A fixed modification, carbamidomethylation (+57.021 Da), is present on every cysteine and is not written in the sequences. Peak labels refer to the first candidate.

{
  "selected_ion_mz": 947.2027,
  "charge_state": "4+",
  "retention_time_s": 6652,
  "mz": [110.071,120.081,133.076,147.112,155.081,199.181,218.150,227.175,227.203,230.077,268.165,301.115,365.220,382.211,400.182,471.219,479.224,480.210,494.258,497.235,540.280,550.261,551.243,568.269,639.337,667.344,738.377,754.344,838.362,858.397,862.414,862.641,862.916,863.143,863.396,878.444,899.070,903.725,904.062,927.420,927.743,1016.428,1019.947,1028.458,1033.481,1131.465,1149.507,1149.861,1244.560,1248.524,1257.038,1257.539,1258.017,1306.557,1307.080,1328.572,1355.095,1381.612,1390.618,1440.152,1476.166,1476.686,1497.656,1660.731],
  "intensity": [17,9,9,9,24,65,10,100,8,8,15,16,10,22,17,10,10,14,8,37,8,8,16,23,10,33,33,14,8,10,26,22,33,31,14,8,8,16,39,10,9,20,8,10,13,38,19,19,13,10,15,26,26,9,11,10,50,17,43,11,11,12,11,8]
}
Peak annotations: 147.112 y1; 218.150 y2; 365.220 y3; 494.258 y4; 754.344 y6; 1016.428 y8; 1131.465 y9; 1244.560 y10; 1381.612 y11; 1019.947 y16(2+); 1257.038 y20(2+); 838.362 y20(3+); 1306.557 y21(2+); 1355.095 y22(2+); 903.725 y22(3+); 1390.618 y23(2+); 927.420 y23(3+); 1440.152 y24(2+); 1149.507 y30(3+); 227.175 b2; 1248.524 y20-NH3(2+); 199.181 a2; 155.081 internal-PG; 230.077 internal-ND; 268.165 internal-IPG; 301.115 internal-NDA; 382.211 internal-PGIN; 400.182 internal-GIND; 497.235 internal-PGIND; 568.269 internal-PGINDA; 110.071 immonium H; 120.081 immonium F; 904.062 y22(3+) iso1; 1257.539 y20(2+) iso1
Top hit: ILIPGINDAVAPVTDEEHELYDHIDFDMEEFAK (prob. 99%)
Mods: none
Chemical formula: C170H253N39O57S
Precursor error: -0.0 ppm
Matched intensity: 62%
Cleavages seen: 17 of 32
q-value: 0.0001
Precursor neutral mass: 3784.782 Da

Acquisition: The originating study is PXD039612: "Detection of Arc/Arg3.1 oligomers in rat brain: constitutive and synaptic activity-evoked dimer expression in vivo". Source species: Rattus norvegicus. DSG-crosslinked tissue lysates immunoprecipitated (anti-Arc antibody or nanobody), SDS-PAGE, Coomassie-stained bands excised, in-gel trypsin digest; nanoLC C18 with Exploris 480, FAIMS (CV -45/-65 V), DDA. The peptides result from digestion with trypsin. The instrument in this experiment was Orbitrap Exploris 480; ions were fragmented by HCD.